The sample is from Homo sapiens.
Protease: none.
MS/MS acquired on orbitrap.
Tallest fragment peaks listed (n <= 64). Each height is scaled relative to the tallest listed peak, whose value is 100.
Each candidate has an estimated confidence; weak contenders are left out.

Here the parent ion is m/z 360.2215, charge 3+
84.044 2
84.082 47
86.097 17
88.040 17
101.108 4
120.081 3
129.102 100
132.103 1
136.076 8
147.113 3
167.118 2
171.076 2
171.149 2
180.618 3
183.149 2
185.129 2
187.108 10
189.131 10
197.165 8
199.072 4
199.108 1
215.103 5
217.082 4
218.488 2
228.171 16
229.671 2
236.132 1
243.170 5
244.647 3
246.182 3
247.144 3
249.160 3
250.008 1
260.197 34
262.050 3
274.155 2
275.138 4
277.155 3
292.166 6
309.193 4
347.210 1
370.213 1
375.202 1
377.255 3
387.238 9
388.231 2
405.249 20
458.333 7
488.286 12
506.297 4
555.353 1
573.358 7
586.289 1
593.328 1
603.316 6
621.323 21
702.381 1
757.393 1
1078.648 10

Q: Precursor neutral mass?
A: Using (m/z − 1.00728) × 3, the mass is 1077.643 Da.

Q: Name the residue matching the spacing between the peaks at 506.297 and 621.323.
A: The observed gap, 115.026, agrees with the residue mass of aspartate (D), 115.027.

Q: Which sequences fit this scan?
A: KYITDVVKL (high)

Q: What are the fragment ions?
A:
- imm(K-NH3), 84.08
- imm(L/I), 86.10
- imm(D), 88.04
- a1, 101.11
- y1, 132.10
- imm(Y), 136.08
- y4 2+, 229.67
- y2-NH3, 243.17
- b4-H2O 2+, 244.65
- y2, 260.20
- b2-H2O, 274.16
- b2-NH3, 275.14
- b2, 292.17
- a3, 377.26
- b3-H2O, 387.24
- b3, 405.25
- y4, 458.33
- b4-H2O, 488.29
- b4, 506.30
- y5-H2O, 555.35
- y5, 573.36
- a5, 593.33
- b5-H2O, 603.32
- b5, 621.32
- b6-H2O, 702.38
- p, 1078.65